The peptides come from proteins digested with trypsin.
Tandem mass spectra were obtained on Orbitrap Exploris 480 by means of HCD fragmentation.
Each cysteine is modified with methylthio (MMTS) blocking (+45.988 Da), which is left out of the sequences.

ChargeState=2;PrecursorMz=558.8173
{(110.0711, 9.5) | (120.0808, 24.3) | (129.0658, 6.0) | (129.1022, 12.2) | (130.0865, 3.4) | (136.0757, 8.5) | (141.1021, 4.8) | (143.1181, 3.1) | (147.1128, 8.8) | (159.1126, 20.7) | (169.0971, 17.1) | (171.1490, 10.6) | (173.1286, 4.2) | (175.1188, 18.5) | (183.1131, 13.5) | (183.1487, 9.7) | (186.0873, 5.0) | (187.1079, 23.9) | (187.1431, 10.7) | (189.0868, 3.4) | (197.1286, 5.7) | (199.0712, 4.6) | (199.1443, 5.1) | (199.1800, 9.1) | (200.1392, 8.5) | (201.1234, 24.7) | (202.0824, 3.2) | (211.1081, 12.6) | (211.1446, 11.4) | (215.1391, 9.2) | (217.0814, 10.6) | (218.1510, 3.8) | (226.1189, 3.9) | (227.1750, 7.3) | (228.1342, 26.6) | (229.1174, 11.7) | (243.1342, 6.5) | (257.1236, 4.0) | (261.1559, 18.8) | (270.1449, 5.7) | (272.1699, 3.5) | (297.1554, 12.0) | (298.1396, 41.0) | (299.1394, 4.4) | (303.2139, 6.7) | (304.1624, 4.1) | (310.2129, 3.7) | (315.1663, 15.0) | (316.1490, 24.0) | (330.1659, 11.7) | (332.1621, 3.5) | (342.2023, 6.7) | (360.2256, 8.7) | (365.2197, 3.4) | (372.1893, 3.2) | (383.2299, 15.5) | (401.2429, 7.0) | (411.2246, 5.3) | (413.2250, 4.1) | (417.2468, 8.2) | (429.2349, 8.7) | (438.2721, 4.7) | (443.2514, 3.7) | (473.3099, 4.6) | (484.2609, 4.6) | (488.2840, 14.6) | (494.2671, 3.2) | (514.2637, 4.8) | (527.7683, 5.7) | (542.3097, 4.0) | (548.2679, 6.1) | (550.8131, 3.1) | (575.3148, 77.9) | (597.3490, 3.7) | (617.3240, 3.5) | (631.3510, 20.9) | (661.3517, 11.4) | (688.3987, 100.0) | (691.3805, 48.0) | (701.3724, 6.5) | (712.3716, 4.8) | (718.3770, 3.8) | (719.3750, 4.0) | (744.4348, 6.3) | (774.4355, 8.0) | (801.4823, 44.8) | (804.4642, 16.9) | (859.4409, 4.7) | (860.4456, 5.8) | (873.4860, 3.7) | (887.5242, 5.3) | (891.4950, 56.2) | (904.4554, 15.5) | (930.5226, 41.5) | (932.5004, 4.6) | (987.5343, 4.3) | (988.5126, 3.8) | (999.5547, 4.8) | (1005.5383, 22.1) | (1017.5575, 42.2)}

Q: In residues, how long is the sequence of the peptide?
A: 10 amino acid residues.

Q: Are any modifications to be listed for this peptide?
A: None to report.

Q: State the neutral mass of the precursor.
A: 1115.620 Da, where the mass equals 2 times (m/z − 1.00728).

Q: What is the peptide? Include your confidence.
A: VSEILSALER [high]

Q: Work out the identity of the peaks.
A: 175.1188 -> y1 +R, 304.1624 -> y2 +E, 417.2468 -> y3 +L, 488.2840 -> y4 +A, 575.3148 -> y5 +S, 688.3987 -> y6 +L, 801.4823 -> y7 +I, 401.2429 -> y7++, 930.5226 -> y8 +E, 1017.5575 -> y9 +S, 187.1079 -> b2 +VS, 316.1490 -> b3 +E, 429.2349 -> b4 +I, 999.5547 -> y9-H2O, 169.0971 -> b2-H2O, 298.1396 -> b3-H2O, 411.2246 -> b4-H2O, 159.1126 -> a2, 173.1286 -> int. LS-CO, 183.1131 -> int. LS-H2O, 189.0868 -> int. SE-CO, 199.0712 -> int. SE-H2O, 199.1800 -> int. IL-CO, 201.1234 -> int. LS, 215.1391 -> int. EI-CO, 217.0814 -> int. SE, 227.1750 -> int. IL, 243.1342 -> int. EI, 330.1659 -> int. SEI, 443.2514 -> int. SEIL
Likely co-fragmented peptide: AGQQGLSVAFDLATHR/3 at m/z 557.63, with 129.0658 -> b2, 257.1236 -> b3, 413.2250 -> y3, 484.2609 -> y4, 597.3490 -> y5, 712.3716 -> y6, 859.4409 -> y7